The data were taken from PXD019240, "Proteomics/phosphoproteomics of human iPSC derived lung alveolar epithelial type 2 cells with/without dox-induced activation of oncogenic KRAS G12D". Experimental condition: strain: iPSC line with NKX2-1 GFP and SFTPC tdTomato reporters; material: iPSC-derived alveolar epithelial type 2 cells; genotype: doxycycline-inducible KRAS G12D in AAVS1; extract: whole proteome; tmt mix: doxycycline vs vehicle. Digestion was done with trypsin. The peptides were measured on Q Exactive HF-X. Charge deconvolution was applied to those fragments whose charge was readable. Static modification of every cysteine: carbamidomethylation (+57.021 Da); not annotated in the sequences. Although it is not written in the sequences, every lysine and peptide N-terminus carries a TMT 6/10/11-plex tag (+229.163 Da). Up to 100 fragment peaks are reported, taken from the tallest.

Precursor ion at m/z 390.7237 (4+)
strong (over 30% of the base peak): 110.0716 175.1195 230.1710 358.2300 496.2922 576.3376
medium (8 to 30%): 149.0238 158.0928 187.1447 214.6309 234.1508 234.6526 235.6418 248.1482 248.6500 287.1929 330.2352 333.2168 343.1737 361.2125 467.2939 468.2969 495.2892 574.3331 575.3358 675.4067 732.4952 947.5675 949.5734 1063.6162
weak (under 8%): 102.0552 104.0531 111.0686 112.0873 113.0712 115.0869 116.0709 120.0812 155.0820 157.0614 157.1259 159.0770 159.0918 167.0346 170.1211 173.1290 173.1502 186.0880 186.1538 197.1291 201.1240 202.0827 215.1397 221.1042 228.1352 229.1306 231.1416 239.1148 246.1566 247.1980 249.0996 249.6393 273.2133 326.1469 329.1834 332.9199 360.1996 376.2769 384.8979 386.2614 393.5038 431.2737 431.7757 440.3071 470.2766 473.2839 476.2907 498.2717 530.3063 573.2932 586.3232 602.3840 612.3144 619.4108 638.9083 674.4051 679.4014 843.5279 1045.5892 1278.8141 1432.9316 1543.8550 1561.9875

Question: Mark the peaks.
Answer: {"175.1195": "y1 +R", "619.4108": "y3 +SK", "732.4952": "y4 +I", "431.2737": "y5^2 +E", "361.2125": "b1 +M", "498.2717": "b2 +H", "249.6393": "b2^2", "612.3144": "b3 +N", "158.0928": "y1-NH3", "602.3840": "y3-NH3", "843.5279": "y5-H2O", "1045.5892": "y7-NH3", "333.2168": "a1", "470.2766": "a2", "102.0552": "imm(E)", "104.0531": "imm(M)", "110.0716": "imm(H)", "112.0873": "imm(R-NH3)", "230.1710": "whole tag"}

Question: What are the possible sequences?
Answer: MHNSEISKR
Confidence: 99%